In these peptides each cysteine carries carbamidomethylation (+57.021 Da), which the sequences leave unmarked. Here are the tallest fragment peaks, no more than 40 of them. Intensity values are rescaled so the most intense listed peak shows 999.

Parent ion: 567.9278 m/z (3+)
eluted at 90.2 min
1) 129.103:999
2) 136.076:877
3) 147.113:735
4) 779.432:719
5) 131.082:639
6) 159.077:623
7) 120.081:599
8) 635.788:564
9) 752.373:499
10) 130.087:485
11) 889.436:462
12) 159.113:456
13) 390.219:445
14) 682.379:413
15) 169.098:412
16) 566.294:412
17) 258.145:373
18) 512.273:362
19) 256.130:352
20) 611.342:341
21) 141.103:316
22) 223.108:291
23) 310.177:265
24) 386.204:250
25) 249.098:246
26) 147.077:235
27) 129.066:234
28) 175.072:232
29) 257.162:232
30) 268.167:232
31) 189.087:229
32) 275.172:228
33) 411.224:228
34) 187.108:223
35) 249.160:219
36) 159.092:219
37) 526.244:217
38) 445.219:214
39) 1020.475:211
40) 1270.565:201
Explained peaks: y1-H2O at 129.10; y1-NH3 at 130.09; a2 at 131.08; imm Y at 136.08; SS-CO internal at 147.08; y1 at 147.11; b2 at 159.08; imm W at 159.09; SV-CO internal at 159.11; SV-H2O internal at 169.10; SS internal at 175.07; SV internal at 187.11; y2-H2O at 257.16; y2-NH3 at 258.15; y2 at 275.17; y3-NH3 at 386.20; y6++ at 445.22; y4 at 566.29; y9++ at 635.79; y5 at 752.37; y6 at 889.44; y7 at 1020.48; y9 at 1270.57
Candidates, best first:
* ASSSVSYMHWYQQK (confidence 0.99)
PTMs: none
Elemental formula: C76H108N20O23S
Calculated monoisotopic mass: 1700.7617 Da
Precursor mass error: -0.1 ppm
Intensity explained: 63%
Cleavages seen: 8 of 13
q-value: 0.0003
Measured neutral mass: 1700.762 Da
Residues the ladder does not order: A1-S2, S3-V5, S6-Y7, Y11-Q12

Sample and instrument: The enzyme used for digestion was trypsin. Spectra were recorded on Q Exactive HF using HCD fragmentation.